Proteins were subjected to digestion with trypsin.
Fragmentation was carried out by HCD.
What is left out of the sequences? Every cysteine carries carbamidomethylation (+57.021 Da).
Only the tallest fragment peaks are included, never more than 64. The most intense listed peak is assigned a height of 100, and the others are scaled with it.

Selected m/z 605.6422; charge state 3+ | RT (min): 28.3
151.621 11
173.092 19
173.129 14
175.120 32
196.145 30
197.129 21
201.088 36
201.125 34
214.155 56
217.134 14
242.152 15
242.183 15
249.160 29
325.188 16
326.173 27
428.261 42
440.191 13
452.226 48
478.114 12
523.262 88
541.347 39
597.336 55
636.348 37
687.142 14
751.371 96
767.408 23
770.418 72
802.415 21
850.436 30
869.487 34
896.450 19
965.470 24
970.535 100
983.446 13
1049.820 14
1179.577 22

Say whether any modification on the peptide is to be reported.
No, none to report.

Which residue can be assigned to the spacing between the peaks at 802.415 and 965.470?
Observed 163.055, residue mass 163.063, matched to tyrosine (Y).

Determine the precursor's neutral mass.
The expression (m/z − 1.00728) × 3 evaluates to 1813.905 Da.

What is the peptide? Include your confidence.
IKVVCDSYVDLAYNR
P(correct): 99%

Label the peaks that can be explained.
175.12: y1; 242.18: b2; 452.23: y3; 523.26: y4; 636.35: y5; 751.37: y6; 802.42: b7; 850.44: y7; 965.47: b8; 1179.58: b10

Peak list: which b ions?
b2, b7, b8 and b10.